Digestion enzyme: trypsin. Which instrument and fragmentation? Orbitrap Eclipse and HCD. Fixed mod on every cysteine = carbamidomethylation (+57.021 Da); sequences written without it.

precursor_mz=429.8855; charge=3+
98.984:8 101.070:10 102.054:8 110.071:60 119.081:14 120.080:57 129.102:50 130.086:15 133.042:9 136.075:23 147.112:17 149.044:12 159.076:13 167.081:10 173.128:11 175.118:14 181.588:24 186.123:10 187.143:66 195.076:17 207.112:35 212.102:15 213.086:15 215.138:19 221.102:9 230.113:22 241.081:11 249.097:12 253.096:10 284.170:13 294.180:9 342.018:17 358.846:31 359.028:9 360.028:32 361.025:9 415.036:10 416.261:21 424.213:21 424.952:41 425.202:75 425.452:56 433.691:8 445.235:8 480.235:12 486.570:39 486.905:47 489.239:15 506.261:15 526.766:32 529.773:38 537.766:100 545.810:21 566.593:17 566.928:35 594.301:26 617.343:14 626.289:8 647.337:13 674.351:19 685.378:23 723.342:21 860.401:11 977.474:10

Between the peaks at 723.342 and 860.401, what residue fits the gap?
The distance between the peaks is 137.059, which fits the residue mass of histidine (H), 137.059.

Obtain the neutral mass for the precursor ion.
Result 1286.635 Da; calc: (m/z − 1.00728) × 3.

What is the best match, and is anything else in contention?
TQVVHESFQGR
Reliability: 99%

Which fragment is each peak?
175.118 y1 | 594.301 y5 | 723.342 y6 | 860.401 y7 | 480.235 y8++ | 529.773 y9++ | 230.113 b2 | 212.102 b2-H2O | 213.086 b2-NH3 | 424.213 prec-NH3+++ | 101.070 imm(Q) | 102.054 imm(E) | 110.071 imm(H) | 120.080 imm(F)

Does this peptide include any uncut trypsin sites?
Zero.

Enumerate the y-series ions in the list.
y1, y5, y6, y7, y8 and y9.

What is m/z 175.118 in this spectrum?
m/z 175.118 is identified as y1, representing the last residue (R), charge 1+.

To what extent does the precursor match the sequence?
theoretical_mz=429.8862; error=-1.6 ppm.